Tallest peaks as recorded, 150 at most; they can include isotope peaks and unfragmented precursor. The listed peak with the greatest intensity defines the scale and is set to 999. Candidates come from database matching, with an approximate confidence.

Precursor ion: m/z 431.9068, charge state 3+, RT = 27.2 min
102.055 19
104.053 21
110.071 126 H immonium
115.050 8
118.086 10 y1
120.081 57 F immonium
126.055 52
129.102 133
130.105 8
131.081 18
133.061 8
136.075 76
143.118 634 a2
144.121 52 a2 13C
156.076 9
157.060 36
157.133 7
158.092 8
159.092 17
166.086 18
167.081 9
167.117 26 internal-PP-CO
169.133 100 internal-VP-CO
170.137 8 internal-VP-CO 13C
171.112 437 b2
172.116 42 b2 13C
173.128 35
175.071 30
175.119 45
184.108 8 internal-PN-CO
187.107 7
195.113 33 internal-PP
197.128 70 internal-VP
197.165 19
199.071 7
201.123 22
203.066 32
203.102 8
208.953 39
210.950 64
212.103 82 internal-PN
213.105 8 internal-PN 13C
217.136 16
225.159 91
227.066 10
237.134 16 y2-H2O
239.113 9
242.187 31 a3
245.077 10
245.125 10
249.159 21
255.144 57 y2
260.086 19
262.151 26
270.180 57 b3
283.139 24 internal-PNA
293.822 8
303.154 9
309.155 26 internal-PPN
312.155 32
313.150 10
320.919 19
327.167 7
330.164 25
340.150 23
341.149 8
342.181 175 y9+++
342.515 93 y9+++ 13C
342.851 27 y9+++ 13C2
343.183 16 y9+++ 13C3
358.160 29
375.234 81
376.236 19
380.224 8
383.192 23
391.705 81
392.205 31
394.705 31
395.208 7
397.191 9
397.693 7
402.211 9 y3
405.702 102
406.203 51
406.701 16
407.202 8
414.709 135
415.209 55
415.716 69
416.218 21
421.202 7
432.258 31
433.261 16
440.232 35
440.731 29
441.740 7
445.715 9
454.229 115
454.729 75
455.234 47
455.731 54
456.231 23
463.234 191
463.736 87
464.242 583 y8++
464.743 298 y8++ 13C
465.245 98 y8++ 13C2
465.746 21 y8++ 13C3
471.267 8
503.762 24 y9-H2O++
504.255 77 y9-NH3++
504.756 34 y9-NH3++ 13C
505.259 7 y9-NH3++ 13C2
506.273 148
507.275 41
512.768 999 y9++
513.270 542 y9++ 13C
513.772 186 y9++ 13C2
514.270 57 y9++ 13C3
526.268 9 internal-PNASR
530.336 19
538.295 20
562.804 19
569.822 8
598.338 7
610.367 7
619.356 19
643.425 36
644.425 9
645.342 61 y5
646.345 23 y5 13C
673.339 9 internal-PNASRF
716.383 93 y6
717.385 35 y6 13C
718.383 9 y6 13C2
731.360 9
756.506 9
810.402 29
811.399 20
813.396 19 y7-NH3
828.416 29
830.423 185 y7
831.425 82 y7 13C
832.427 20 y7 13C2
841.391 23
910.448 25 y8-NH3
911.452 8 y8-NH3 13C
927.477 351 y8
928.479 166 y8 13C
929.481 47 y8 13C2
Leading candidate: GLVPPNASRFHV - 0.99
Molecular formula: C59H92N18O15; Precursor mass error: -0.3 ppm; Intensity explained: 67%; Protein match: Galectin-7 (LGALS7, P47929); Protein's organism: Homo sapiens; Neutral mass: 1292.699 Da; Order not shown by the fragments: G1-L2, S8-R9

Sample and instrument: Organism(s): Homo sapiens. Fragmentation was carried out by HCD.